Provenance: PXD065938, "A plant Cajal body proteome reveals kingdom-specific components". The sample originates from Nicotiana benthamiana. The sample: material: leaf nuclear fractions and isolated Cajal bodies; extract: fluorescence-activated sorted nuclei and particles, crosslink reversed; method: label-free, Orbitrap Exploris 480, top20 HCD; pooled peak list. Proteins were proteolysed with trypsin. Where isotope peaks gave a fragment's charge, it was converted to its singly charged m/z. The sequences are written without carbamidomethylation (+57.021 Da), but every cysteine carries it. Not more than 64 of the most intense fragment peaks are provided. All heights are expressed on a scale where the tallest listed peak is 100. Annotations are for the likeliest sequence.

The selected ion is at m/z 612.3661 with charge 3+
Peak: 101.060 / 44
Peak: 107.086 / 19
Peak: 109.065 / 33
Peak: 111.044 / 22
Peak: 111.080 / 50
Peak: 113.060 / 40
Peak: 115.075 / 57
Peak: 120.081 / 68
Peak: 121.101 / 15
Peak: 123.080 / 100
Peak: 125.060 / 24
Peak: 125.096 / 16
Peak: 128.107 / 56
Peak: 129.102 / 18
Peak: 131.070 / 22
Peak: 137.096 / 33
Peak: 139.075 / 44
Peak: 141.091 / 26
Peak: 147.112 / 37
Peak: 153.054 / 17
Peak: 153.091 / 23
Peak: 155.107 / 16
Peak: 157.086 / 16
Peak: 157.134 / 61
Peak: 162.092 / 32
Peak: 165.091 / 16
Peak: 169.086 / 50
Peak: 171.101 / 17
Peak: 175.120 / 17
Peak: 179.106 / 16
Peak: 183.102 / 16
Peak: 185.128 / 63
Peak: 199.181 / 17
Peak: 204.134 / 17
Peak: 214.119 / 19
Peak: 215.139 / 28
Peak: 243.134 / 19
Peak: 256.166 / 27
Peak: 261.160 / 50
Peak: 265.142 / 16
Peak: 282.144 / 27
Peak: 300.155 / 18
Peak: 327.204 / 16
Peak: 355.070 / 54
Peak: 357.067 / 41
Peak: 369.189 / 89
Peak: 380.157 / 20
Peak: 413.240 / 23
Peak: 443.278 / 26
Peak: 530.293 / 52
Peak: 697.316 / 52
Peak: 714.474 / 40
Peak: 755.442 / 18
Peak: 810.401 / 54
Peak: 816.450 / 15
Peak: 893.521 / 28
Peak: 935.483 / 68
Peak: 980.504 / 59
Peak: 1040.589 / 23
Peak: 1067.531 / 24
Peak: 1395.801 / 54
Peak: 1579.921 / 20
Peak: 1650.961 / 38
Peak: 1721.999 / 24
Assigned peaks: 120.081 is immonium F, 185.128 is b2, 157.134 is a2, 1395.801 is y13, 530.293 is y6, 1650.961 is y16, 147.112 is y1, 893.521 is y9, 256.166 is b3, 1721.999 is y17, 1040.589 is y10, 1579.921 is y15, 214.119 is internal AAA, 129.102 is y1-18, 204.134 is y2, 327.204 is b4
Top hit: IAAAIIELFHLLPSAAGK, secure
Modified residues: none; Theoretical neutral mass: 1834.0717 Da; Mass error: +2.6 ppm; Matched intensity: 26%; Bonds covered: 10 of 17; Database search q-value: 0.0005; Neutral mass: 1834.076 Da; Residues the ladder does not order: I6-L8, H10-L12, P13-A16